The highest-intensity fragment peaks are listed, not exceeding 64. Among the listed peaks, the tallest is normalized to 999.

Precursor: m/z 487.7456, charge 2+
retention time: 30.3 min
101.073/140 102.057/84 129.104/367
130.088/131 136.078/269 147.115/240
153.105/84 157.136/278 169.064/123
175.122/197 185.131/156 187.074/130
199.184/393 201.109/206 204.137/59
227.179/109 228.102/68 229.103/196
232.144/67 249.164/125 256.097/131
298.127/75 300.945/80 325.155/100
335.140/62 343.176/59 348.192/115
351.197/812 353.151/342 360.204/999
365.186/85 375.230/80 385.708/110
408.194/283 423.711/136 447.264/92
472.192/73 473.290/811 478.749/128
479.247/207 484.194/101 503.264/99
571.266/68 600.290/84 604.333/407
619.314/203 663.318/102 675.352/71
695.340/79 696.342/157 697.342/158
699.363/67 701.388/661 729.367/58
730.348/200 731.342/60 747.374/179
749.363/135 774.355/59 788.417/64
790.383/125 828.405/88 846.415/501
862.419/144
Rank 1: EGSPMIGQR
Reliability: confident, 99%
PTMs: none; Molecular formula: C39H67N13O14S; Calculated monoisotopic mass: 973.4651 Da; Bond coverage: 6 of 8; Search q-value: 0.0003; Protein match: DNA polymerase III PolC-type (polC, A0A1D2JQL0); Position in protein: 107-115; Protein's organism: Brochothrix thermosphacta; Neutral mass: 973.477 Da; Order taken from the database: E1-G2, G7-Q8
Marked peaks:
360.20,y3
351.20,y6^2+
473.29,y4
701.39,y6
604.33,y5
353.15,b4-H2O
201.11,PM-CO internal
175.12,y1
229.10,PM internal
101.07,immonium Q
256.10,b3-H2O
187.07,b2
169.06,b2-H2O
385.71,y7-H2O^2+
484.19,b5-H2O
102.06,a1
788.42,y7
343.18,y3-NH3

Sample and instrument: Conditions of this sample: material: bacterial cells; medium: meat simulation medium; time: exponential growth phase. Protease for the digest: trypsin. MS/MS on Q Exactive HF-X, fragmentation by HCD.